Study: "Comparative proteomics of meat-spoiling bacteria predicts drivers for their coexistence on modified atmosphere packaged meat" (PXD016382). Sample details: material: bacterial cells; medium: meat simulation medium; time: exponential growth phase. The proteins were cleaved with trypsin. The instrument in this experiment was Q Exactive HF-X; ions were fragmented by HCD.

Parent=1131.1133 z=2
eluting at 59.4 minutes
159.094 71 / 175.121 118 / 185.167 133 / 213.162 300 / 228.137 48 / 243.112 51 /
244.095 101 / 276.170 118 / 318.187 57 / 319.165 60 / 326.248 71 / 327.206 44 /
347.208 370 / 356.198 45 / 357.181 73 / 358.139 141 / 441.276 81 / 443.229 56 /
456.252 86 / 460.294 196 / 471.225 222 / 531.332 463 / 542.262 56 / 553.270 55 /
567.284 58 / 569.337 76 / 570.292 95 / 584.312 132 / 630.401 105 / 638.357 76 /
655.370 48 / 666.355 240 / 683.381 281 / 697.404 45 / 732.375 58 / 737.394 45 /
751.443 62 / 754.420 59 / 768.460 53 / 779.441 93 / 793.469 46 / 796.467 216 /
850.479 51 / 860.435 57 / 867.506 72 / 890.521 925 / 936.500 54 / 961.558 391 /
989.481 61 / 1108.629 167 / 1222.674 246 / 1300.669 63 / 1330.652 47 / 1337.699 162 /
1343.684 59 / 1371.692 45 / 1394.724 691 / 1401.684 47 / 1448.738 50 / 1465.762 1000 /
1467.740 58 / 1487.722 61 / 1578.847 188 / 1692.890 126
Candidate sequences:
1. VLIDQNIAGDNFAPYVAIATR: 99%
Elemental formula: C102H161N27O31
Mass error: +11.9 ppm
Matched intensity: 82%
Observed mass: 2260.212 Da
Order not fixed by the main ion series: V1-L2
What each peak is:
175.121	y1
185.167	a2
213.162	b2
228.137	internal NI
243.112	internal QN
244.095	internal DQ
276.170	y2
326.248	b3
347.208	y3
356.198	internal QNI
357.181	internal IDQ
358.139	internal DQN
441.276	b4
460.294	y4
471.225	internal IDQN
531.332	y5
569.337	b5
630.401	y6
666.355	b6-NH3
683.381	b6
779.441	b7-NH3
793.469	y7
796.467	b7
850.479	b8-NH3
867.506	b8
890.521	y8
961.558	y9
1108.629	y10
1222.674	y11
1300.669	b12
1337.699	y12
1394.724	y13
1448.738	y14-NH3
1465.762	y14
1578.847	y15
1692.890	y16